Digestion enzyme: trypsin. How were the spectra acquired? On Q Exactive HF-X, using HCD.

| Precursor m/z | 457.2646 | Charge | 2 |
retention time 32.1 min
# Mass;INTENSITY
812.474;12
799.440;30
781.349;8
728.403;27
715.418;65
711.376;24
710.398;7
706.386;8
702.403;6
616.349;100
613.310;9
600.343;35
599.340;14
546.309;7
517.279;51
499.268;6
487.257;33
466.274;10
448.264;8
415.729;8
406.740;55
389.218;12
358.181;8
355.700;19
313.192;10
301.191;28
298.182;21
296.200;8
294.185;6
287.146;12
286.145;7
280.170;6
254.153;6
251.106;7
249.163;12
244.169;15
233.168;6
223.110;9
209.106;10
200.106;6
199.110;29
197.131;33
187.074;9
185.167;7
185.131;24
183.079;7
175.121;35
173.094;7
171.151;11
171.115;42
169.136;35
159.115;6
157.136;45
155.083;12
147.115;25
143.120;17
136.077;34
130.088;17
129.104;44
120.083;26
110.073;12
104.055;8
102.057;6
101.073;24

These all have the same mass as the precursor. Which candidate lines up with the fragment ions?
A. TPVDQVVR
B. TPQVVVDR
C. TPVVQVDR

Candidate C. Matched b and y ions stand at 7 for A, 7 for B and 9 for C.

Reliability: 99%
Fragment annotation:
* 101.07 = imm Q
* 171.12 = a2
* 175.12 = y1
* 199.11 = b2
* 280.17 = b3-H2O
* 296.20 = internal PVV
* 298.18 = b3
* 389.22 = y3
* 406.74 = y7 2+
* 448.26 = precursor-H2O 2+
* 499.27 = y4-H2O
* 517.28 = y4
* 616.35 = y5
* 715.42 = y6
* 812.47 = y7
Likely interfering peptide: LAQLGEGPK (2+, m/z 456.77): y1 147.12, b2 185.13, y2 244.17, y3 301.19, b3 313.19, y5 487.26, y6 600.34, y7 728.40, y8 799.44